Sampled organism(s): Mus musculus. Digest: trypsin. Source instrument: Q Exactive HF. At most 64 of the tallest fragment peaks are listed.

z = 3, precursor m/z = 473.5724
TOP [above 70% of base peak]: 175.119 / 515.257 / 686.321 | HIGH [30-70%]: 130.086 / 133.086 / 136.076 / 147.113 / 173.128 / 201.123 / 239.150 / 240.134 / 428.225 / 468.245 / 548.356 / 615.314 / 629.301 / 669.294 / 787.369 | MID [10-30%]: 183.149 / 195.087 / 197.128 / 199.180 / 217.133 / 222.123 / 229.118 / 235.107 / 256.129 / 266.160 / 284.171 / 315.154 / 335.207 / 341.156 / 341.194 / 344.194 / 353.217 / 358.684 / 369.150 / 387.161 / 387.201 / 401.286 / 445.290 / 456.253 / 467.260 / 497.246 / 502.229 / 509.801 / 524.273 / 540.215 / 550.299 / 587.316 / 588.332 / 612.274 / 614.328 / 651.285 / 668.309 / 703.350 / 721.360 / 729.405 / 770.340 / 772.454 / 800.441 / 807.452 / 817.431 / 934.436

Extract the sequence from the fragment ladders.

The precursor ion (m/z 473.5724, charge 3+) has a neutral mass of 1417.695 Da.

y ions: C-terminus first, starting mass water plus a proton (19.018):
y1 147.113: +128.095 = K
y2 284.171: +137.058 = H
y3 341.194: +57.023 = G
y4 428.225: +87.031 = S
y5 515.257: +87.032 = S
y6 629.301: +114.044 = N
y7 686.321: +57.020 = G
y8 787.369: +101.048 = T
y9 934.436: +147.067 = F
The whole peptide (MH+) lies 484.27 above the last y ion, matching an unresolved gap

From these steps alone: (484.27 Da)FTGNSSGHK.

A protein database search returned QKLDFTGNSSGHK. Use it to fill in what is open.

484.27: QKLD, 484.265 by calculation
Total: 1417.695 Da calculated, 1417.695 Da from the precursor.

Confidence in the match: secure
Identified fragments: y7 (686.32); y5 (515.26); y1 (147.11); b4-NH3 (468.25); y1-NH3 (130.09); y7-NH3 (669.29); b2-NH3 (240.13); y4 (428.23); internal LD-CO (201.12); y6 (629.30); b2-H2O (239.15); b5-NH3 (615.31); y8 (787.37); internal GH (195.09); y3 (341.19); b3-NH3 (353.22); y7-H2O (668.31); y2 (284.17); b5-H2O (614.33); y2-H2O (266.16); internal LD (229.12); b4-H2O (467.26); y6-NH3 (612.27); y5-H2O (497.25); internal SSGH (369.15); y9 (934.44); y8-NH3 (770.34); b6-NH3²⁺ (358.68); y6²⁺ (315.15)